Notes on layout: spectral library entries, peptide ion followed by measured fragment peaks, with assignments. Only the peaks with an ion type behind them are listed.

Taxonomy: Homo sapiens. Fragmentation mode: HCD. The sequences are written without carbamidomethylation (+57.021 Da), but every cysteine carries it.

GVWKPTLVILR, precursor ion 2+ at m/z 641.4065
(129.102 21) a2, (157.097 2) b2, (159.092 38) immonium W, (175.119 4) y1, (199.110 1) int(PT), (312.192 2) int(PTL), (315.182 16) a3, (343.177 4) b3, (401.291 1) y3, (406.274 2) y7++
(411.261 3) int(PTLV), (453.263 1) b4-H2O, (470.321 6) y8++, (500.355 2) y4, (524.346 1) int(PTLVI), (563.363 2) y9++, (563.864 2) y9++ iso1, (613.438 1) y5, (714.490 3) y6, (793.531 2) y7-H2O
(794.517 2) y7-NH3, (811.540 100) y7, (939.635 9) y8, (1125.715 5) y9
Probability: 99%

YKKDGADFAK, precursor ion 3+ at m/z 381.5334
(101.071 4) int(GA-CO), (120.081 31) immonium F, (129.066 2) int(GA), (129.102 81) y1-H2O, (130.086 25) y1-NH3, (136.076 100) immonium Y, (147.113 23) y1, (200.140 2) y2-H2O, (201.123 4) y2-NH3, (218.151 11) y2
(235.107 7) int(DF-CO), (244.092 2) int(DGA), (263.102 4) int(DF), (292.168 2) b2, (365.218 10) y3, (375.857 2) precursor-NH3+++, (389.691 2) b7++, (426.218 2) y8++, (480.245 7) y4, (481.756 2) y9-NH3++
(490.264 6) y9++, (551.284 2) y5, (608.303 5) y6, (723.333 10) y7, (778.371 2) b7, (851.426 4) y8
Probability: 99%

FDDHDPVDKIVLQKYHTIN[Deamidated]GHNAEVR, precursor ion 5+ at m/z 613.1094
(101.071 12) immonium Q, (110.071 68) immonium H, (120.081 100) immonium F, (136.076 30) immonium Y, (175.119 15) y1, (185.165 32) int(IV-CO), (213.159 19) int(IV), (235.108 9) a2, (244.130 17) int(DK), (253.093 21) int(DH)
(274.187 39) y2, (301.130 12) int(YH), (363.186 10) y6++, (368.120 16) int(DDH), (391.699 18) y7++, (403.232 12) y3, (449.212 25) y8++, (474.266 22) y4, (483.148 10) int(DDHD), (556.277 16) y10++
(582.764 10) b10-H2O++, (588.310 49) y5, (591.773 15) b10++, (594.307 17) y15+++, (624.802 12) y11++, (627.328 26) y16+++, (630.215 58) b5, (706.336 11) y12++, (770.383 14) y13++, (782.389 22) y7
(825.406 8) b21+++, (825.891 9) y14-NH3++, (834.412 8) y14++, (890.957 9) y15++, (897.419 31) y8, (940.489 9) y16++, (941.357 24) b8, (1010.502 9) y9
Probability: 99%